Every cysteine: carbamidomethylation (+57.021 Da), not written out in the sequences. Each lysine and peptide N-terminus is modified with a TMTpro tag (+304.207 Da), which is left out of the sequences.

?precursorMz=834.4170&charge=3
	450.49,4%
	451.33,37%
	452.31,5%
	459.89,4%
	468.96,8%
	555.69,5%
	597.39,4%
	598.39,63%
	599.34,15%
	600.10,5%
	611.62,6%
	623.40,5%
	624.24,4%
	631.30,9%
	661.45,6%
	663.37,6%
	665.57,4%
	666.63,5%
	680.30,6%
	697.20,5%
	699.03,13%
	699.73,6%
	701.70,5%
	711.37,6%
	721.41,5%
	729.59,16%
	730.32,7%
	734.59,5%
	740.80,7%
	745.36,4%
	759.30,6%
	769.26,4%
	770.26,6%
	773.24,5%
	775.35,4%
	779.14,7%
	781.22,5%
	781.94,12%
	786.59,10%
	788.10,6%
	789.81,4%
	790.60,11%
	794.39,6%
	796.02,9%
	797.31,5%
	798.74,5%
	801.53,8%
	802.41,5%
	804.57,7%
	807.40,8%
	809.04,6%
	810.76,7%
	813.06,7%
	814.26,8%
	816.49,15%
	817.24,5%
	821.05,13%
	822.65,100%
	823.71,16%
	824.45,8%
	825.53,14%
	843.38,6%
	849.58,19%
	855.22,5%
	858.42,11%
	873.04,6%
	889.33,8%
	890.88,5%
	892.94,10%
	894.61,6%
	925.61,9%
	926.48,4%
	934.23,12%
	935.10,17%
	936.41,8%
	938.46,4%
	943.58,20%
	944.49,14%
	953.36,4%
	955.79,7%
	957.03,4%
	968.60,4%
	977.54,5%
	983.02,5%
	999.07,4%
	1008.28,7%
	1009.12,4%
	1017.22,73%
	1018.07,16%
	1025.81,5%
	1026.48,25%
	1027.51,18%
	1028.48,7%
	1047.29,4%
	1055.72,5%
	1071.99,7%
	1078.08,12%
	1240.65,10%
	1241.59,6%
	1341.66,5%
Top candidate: SAES[Phospho]PTSPVTSETGSTFK (80%); else SAESPTS[Phospho]PVTSETGSTFK (10%); else S[Phospho]AESPTSPVTSETGSTFK (5%)
Protein match: A-kinase anchor protein 12 (AKAP12, Q02952) | Location: 280-297 | Neutral mass: 2500.229 Da
Peak assignments, taking the likeliest candidate: {"451.33": "y1", "452.31": "y1 isotope", "598.39": "y2", "599.34": "y2 isotope", "631.30": "y9 2+", "729.59": "y11 2+", "730.32": "b12-H3PO4 2+", "759.30": "b4", "786.59": "y4", "821.05": "b13-H2O 2+", "825.53": "y5-H2O", "849.58": "b14-H2O 2+", "858.42": "b14 2+", "892.94": "b15-H2O 2+", "943.58": "b16-H2O 2+", "944.49": "y6", "1017.22": "b17-H2O 2+", "1240.65": "b9", "1241.59": "b9 isotope", "1341.66": "b10"}

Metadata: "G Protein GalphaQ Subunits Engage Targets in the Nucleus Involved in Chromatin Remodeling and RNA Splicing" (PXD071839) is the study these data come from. Organism: Homo sapiens. Sample conditions: strain: HEK293A; material: cells; extract: streptavidin pulldown of biotinylated proteins; multiplexed conditions: Galphaq(Q209L)-TurboID, Galphaq(wild type)-TurboID, TurboID-CaaX control. Proteolytic enzyme: trypsin. Spectra were acquired by CID fragmentation; the instrument was Orbitrap Fusion. Expect fragment mass errors of up to 0.5 m/z.